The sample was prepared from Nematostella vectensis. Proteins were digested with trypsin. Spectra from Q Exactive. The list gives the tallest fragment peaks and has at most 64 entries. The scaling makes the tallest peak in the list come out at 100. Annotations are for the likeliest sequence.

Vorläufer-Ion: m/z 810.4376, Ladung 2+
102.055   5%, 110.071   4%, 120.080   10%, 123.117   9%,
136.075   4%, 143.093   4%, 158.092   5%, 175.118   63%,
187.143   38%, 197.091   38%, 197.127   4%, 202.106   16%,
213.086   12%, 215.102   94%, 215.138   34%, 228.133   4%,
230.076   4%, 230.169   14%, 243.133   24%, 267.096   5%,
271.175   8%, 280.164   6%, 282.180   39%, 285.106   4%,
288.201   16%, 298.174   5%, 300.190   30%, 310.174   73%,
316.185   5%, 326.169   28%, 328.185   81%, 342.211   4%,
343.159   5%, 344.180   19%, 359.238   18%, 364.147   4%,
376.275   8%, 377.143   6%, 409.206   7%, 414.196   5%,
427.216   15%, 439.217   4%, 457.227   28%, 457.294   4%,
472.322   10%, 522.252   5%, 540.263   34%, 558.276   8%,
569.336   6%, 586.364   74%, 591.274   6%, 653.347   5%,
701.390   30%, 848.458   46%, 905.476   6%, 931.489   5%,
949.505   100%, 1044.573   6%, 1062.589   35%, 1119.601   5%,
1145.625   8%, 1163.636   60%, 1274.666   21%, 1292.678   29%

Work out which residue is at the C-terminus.
Arginine (R)

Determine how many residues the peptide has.
It has 14 residues.

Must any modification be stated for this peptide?
Yes, it bears acetylation on the N-terminus.

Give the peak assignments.
175.118,y1 +R
288.201,y2 +L
359.238,y3 +A
472.322,y4 +L
586.364,y5 +N
701.390,y6 +D
848.458,y7 +F
949.505,y8 +T
1062.589,y9 +L
1163.636,y10 +T
1292.678,y11 +E
215.102,b2 +(+42.01)-AT
328.185,b3 +L
457.227,b4 +E
558.276,b5 +T
158.092,y1-17
271.175,y2-17
342.211,y3-17
569.336,y5-17
931.489,y8-18
1044.573,y9-18
1145.625,y10-18
1274.666,y11-18
197.091,b2-18
310.174,b3-18
439.217,b4-18
540.263,b5-18
653.347,b6-18
300.190,a3
187.143,int. TL-28
197.127,int. TL-18
215.138,int. TL
228.133,int. NL
230.076,int. DN
243.133,int. LE
298.174,int. TLT-18
316.185,int. TLT
326.169,int. TLE-18
343.159,int. DNL
344.180,int. TLE
364.147,int. TFD
377.143,int. FDN
414.196,int. DNLA
102.055,imm E
120.080,imm F

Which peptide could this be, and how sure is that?
(+42.01)-ATLETLTFDNLALR
Confidence: 0.99